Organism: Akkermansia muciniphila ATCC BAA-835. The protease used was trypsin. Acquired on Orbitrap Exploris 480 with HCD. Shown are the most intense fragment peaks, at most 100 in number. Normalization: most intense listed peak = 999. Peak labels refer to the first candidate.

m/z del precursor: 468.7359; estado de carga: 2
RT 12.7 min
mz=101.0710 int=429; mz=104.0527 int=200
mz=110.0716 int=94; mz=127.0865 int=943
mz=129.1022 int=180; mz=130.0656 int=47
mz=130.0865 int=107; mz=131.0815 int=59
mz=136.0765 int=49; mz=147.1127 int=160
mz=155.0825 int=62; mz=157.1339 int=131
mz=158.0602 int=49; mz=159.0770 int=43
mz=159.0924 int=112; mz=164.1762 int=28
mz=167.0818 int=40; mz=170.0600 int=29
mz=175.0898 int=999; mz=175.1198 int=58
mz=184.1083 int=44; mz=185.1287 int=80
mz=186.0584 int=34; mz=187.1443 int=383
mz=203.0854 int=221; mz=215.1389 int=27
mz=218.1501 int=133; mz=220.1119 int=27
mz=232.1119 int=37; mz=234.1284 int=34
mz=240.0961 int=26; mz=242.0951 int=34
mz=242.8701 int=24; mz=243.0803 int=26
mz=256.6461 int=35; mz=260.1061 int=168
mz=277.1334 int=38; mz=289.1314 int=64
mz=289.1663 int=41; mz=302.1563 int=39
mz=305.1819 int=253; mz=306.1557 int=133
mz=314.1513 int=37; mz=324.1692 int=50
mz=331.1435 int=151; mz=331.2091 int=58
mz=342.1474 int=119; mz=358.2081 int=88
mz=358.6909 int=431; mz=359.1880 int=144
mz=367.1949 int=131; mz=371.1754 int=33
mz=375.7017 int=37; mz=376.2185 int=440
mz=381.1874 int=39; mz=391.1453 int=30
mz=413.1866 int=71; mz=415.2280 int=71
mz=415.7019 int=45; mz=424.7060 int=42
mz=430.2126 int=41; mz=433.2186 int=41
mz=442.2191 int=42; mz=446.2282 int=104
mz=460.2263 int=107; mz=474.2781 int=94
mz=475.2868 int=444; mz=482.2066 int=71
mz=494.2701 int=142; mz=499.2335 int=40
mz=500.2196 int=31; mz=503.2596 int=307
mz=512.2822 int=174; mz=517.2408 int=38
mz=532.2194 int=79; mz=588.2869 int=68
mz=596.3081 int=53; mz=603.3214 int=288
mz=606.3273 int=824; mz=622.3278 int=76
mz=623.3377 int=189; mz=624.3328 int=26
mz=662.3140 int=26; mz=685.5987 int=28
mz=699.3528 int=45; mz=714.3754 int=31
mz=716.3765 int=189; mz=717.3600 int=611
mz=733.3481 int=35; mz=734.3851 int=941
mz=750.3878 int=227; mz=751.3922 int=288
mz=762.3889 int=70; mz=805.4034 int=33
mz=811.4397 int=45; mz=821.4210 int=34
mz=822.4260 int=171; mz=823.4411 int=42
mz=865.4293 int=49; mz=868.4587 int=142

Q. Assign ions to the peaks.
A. imm. Q 101.0710, imm. M 104.0527, y_1-H2O 129.1022, y_1-NH3 130.0865, AS-CO internal 131.0815, y_1 147.1127, AS internal 159.0770, a_2 175.0898, b_2 203.0854, y_2 218.1501, MQ-CO internal 232.1119, MQ internal 260.1061, y_3 305.1819, b_3 331.1435, y_4-H2O 358.2081, y_7-H2O(2+) 358.6909, y_4 376.2185, MQM internal 391.1453, y_8-NH3(2+) 424.7060, QMVA internal 430.2126, y_8(2+) 433.2186, prec-NH3(2+) 460.2263, y_5 475.2868, y_6 606.3273, y_7-H2O 716.3765, y_7-NH3 717.3600, y_7 734.3851, y_8 865.4293

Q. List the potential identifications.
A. AMQMVASAK, 0.99
Likely interfering peptide: LAQQYGVR/2 at m/z 467.76, with y_1 175.1198, b_2 185.1287, y_3 331.2091, y_4 494.2701, y_5 622.3278, y_6 750.3878, y_7 821.4210